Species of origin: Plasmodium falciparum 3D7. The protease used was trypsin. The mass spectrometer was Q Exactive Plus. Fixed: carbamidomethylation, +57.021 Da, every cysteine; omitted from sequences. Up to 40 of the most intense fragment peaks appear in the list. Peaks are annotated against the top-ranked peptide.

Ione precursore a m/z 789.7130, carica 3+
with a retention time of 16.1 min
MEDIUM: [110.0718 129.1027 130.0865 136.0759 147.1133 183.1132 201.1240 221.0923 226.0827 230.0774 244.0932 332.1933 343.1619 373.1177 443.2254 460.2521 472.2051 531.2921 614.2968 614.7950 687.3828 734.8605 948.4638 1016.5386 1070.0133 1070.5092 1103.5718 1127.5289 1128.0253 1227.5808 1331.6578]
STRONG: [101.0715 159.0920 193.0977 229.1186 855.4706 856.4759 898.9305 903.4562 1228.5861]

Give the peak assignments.
147.1133 -> y1 +K, 332.1933 -> y3 +NA, 460.2521 -> y4 +Q, 687.3828 -> y6 +NI, 903.4562 -> y8 +SE, 1016.5386 -> y9 +I, 1103.5718 -> y10 +S, 1331.6578 -> y12 +NN, 734.8605 -> y13^2 +H, 898.9305 -> y16^2 +DNV, 948.4638 -> y17^2 +V, 1070.0133 -> y19^2 +NE, 1127.5289 -> y20^2 +D, 229.1186 -> b2 +LD, 343.1619 -> b3 +N, 472.2051 -> b4 +E, 129.1027 -> y1-18, 130.0865 -> y1-17, 443.2254 -> y4-17, 201.1240 -> a2, 226.0827 -> internal NE-18, 230.0774 -> internal DN, 244.0932 -> internal NE, 101.0715 -> immonium Q, 110.0718 -> immonium H, 1070.5092 -> y19^2 M+1, 1128.0253 -> y20^2 M+1

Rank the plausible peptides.
LDNEVDNVHNNSISENIQNAK, 0.99

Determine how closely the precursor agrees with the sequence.
Theory gives m/z 789.7106; the error is then +3.1 ppm.